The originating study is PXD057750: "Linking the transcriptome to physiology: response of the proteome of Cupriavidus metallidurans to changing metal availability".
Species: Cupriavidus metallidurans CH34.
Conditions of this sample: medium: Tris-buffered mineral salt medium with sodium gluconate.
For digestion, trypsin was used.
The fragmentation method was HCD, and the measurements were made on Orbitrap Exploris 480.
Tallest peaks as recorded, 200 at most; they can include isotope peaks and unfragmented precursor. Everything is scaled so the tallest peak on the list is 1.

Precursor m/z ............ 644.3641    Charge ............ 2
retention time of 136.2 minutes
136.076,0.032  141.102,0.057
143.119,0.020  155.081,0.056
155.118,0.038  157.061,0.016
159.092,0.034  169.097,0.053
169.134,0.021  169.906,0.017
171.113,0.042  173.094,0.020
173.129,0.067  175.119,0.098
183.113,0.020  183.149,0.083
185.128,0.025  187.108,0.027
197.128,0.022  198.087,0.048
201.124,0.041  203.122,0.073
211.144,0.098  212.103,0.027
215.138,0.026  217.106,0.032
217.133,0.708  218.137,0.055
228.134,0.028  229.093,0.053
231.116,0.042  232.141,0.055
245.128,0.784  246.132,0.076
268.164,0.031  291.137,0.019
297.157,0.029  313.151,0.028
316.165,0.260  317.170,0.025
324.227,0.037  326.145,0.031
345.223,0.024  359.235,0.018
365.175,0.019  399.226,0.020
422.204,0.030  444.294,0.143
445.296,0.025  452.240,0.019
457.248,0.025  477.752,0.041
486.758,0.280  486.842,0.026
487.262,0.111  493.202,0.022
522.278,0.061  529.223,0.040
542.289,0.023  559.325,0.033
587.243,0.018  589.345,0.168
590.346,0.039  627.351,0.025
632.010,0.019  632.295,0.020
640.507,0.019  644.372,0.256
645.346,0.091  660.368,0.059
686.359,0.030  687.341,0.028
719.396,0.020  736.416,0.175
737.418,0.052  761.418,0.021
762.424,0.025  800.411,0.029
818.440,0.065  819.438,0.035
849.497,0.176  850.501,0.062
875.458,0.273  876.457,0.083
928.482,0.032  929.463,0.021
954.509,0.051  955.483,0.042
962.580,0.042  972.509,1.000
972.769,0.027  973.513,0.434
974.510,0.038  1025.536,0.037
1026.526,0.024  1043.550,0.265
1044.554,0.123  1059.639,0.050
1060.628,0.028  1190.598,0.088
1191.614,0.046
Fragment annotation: 175.12 -> y1, 232.14 -> y2, 345.22 -> y3, 589.35 -> y5, 736.42 -> y6, 849.50 -> y7, 962.58 -> y8, 1059.64 -> y9, 229.09 -> b3, 326.15 -> b4, 719.40 -> y6-NH3, 422.20 -> b5-NH3, 590.35 -> y5 iso1, 737.42 -> y6 iso1, 850.50 -> y7 iso1
Candidate: GGNPLLFPFIGR (probable)
PTMs: none
Chemical formula: C62H94N16O14
Mass error: +0.1 ppm
Cleavages seen: 8 of 11
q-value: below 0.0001
From protein: Aldose 1-epimerase (galM, Q1LJV1)
Protein positions: 61-72
Taxon: Cupriavidus metallidurans